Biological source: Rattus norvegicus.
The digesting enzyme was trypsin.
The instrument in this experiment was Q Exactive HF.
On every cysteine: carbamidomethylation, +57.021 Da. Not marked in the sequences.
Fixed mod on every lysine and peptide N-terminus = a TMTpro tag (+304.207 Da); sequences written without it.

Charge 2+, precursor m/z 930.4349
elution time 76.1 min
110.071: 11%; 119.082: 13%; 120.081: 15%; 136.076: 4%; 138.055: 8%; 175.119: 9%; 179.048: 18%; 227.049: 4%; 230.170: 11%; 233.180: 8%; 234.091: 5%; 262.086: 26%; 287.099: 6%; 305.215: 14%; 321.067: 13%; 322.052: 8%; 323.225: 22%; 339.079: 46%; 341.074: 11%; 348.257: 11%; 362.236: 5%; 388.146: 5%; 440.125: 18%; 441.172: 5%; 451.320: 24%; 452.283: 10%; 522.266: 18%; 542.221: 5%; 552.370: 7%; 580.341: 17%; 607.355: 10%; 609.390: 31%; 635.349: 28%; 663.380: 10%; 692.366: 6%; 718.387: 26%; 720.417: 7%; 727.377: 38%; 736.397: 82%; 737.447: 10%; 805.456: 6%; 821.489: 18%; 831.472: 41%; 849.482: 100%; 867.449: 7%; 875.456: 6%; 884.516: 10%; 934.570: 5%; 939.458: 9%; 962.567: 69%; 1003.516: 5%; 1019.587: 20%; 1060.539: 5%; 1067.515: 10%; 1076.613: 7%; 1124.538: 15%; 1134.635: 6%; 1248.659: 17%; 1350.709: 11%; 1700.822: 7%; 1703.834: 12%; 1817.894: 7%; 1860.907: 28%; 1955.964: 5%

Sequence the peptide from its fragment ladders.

At charge 2+, a precursor m/z of 930.4349 gives a neutral mass of 1858.855 Da.

y series (read from the C-terminus; start 19.018, water plus a proton):
y1 179.048: +160.030 = C(+57.02)
y2 339.079: +160.031 = C(+57.02)
y3 440.125: +101.046 = T
Remainder from the last y ion to MH+: 1419.74 = an unresolved gap

The b series goes from the N-terminus, and its starting value is a proton (1.007):
b1 362.236: +361.229 = G with the terminal +304.21
b2 522.266: +160.030 = C(+57.02)
b3 635.349: +113.083 = L/I
b4 736.397: +101.048 = T
b5 849.482: +113.085 = L/I
b6 962.567: +113.085 = L/I
b7 1019.587: +57.020 = G
b8 1076.613: +57.026 = G
b10 1248.659: +172.046 = a mass that would fit D + G

From b 1248.659, y 440.125 and the neutral mass: 172.09 = a mass that would fit A + T

Partial sequence: GCLTLLGG<172.046><172.09>TCC. I and L are not distinguished.

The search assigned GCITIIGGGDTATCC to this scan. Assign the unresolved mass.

- GD: calculated 172.048, observed 172.046
- TA: calculated 172.085, observed 172.09
Total: 1858.855 Da calculated, 1858.855 Da from the precursor.

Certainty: confident
Identified fragments: 179.05: y1; 234.09: int(TC-CO); 262.09: int(TC); 287.10: int(GGGD); 305.22: intact tag; 321.07: y2-H2O; 339.08: y2; 362.24: b1; 440.13: y3; 522.27: b2; 607.36: a3; 635.35: b3; 718.39: b4-H2O; 736.40: b4; 821.49: a5; 831.47: b5-H2O; 849.48: b5; 934.57: a6; 962.57: b6; 1019.59: b7; 1076.61: b8; 1248.66: b10